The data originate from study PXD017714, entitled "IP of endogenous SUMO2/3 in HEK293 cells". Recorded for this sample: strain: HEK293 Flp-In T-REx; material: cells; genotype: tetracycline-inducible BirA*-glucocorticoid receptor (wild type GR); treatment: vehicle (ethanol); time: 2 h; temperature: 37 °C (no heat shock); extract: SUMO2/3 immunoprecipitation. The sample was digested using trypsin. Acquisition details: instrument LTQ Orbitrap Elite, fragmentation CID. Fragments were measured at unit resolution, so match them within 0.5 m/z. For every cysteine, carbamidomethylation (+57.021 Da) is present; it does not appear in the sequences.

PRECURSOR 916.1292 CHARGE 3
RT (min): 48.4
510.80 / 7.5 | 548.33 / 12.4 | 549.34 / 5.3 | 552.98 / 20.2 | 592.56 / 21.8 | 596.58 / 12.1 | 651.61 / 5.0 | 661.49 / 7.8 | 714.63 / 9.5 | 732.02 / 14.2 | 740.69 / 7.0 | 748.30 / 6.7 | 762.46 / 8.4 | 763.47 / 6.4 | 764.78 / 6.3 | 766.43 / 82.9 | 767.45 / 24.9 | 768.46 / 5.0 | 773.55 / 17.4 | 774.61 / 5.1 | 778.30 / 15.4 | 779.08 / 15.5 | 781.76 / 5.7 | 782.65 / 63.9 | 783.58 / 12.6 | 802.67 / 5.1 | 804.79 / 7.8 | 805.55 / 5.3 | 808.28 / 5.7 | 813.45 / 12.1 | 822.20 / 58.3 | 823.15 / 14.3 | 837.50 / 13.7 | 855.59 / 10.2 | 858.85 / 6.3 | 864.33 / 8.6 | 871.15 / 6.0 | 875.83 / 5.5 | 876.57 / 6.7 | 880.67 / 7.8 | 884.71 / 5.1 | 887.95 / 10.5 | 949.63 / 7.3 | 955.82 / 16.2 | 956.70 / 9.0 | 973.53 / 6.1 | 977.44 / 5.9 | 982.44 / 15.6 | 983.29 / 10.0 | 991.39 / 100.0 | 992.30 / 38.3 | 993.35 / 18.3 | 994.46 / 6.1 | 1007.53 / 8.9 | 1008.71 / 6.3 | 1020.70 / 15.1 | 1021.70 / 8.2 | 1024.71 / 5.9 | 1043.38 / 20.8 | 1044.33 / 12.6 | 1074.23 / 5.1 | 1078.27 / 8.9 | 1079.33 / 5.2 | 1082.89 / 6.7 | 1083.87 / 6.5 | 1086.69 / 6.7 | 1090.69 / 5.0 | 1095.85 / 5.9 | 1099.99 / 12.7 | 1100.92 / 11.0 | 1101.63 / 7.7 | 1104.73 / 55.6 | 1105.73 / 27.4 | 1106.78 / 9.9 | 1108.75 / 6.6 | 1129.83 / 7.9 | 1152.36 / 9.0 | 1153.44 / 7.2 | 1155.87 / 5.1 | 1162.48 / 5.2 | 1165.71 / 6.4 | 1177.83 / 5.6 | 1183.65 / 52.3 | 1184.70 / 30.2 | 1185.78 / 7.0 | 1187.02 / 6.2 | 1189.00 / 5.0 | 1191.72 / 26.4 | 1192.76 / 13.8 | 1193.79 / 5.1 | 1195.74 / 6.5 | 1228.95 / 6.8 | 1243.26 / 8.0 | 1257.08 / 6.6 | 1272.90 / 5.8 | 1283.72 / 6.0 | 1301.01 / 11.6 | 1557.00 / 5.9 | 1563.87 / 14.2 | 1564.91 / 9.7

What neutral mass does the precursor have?
2745.366 Da, which is the difference m/z − 1.00728 multiplied by 3.

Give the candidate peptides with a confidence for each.
  HPFPLPLM[+15.9949]AYPFQSPLGAPSGSFSGK (very high)

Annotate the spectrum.
y12^2 (552.98), b5 or b10^2 (592.56), y13^2 (596.58), b12^2 (714.63), y8 (766.43), y8 iso1 (767.45), y16-H2O^2 (773.55), y16^2 (782.65), b7 (802.67), b14^2 (822.20), y9 (837.50), y17^2 (864.33), y10-H2O (876.57), b8 (949.63), b17^2 (955.82), b18^2 (991.39), y11 (1007.53), y11 iso1 (1008.71), b9 (1020.70), b9 iso1 (1021.70), y21^2 (1078.27), y12-H2O (1086.69), y12 (1104.73), y12 iso1 (1105.73), b10-H2O (1165.71), y13 (1191.72), y13 iso1 (1192.76), b23^2 (1228.95), b25^2 (1301.01), y16 (1563.87), y16 iso1 (1564.91)

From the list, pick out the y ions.
y8, y9, y11, y12, y13, y16, y17 and y21.

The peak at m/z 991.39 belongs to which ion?
The ion b18^2 gives the peak at m/z 991.39; it corresponds to the first 18 residues (HPFPLPLMAYPFQSPLGA), charge 2+.

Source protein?
Prospero homeobox protein 1 (PROX1, Q92786), residues 482 to 507.

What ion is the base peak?
Peak m/z 991.39 -> b18^2: the first 18 residues (HPFPLPLMAYPFQSPLGA), charge 2+.